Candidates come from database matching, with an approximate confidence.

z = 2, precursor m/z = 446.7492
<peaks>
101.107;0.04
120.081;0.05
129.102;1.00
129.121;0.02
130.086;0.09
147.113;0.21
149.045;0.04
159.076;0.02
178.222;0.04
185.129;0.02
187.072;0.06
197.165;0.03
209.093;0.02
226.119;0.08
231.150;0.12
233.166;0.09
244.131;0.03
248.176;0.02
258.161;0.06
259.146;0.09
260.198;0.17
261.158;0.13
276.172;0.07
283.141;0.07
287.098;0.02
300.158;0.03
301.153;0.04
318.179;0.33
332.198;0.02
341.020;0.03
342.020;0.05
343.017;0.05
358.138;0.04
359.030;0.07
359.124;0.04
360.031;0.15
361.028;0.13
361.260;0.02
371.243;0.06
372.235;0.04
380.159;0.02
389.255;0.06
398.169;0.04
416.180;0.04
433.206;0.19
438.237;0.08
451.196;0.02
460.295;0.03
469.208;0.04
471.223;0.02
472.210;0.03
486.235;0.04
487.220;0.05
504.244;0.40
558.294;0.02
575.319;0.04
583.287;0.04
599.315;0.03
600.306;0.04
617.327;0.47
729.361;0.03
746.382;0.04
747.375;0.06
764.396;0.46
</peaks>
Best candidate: KFIADGNK
Estimated probability: 99%
Lower-ranked matches: none
Modifications: none
Theoretical neutral mass: 891.4814 Da
Precursor mass error: +2.7 ppm
Matched intensity: 76%
Cleavages seen: 7 of 7
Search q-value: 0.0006
Measured neutral mass: 891.484 Da
Order not shown by the fragments: none
Assigned peaks:
101.107 → a1
120.081 → imm F
129.102 → y1-18
130.086 → y1-17
147.113 → y1
159.076 → AD-28 internal
185.129 → IA internal
187.072 → AD internal
244.131 → y2-17
248.176 → a2
258.161 → b2-18
259.146 → b2-17
261.158 → y2
276.172 → b2
287.098 → DGN internal
300.158 → y6-18(2+)
301.153 → y3-17
318.179 → y3
332.198 → FIA internal
358.138 → ADGN internal
361.260 → a3
371.243 → b3-18
372.235 → b3-17
389.255 → b3
416.180 → y4-17
433.206 → y4
438.237 → precursor-17(2+)
460.295 → b4
486.235 → y5-18
487.220 → y5-17
504.244 → y5
558.294 → b5-17
575.319 → b5
599.315 → y6-18
600.306 → y6-17
617.327 → y6
729.361 → b7-17
746.382 → b7
747.375 → y7-17
764.396 → y7

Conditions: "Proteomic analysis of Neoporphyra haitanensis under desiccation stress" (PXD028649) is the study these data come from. Source organism: Pyropia haitanensis. Digestion protease: trypsin. The mass spectrometer used was Orbitrap Fusion Lumos, with HCD as the fragmentation method.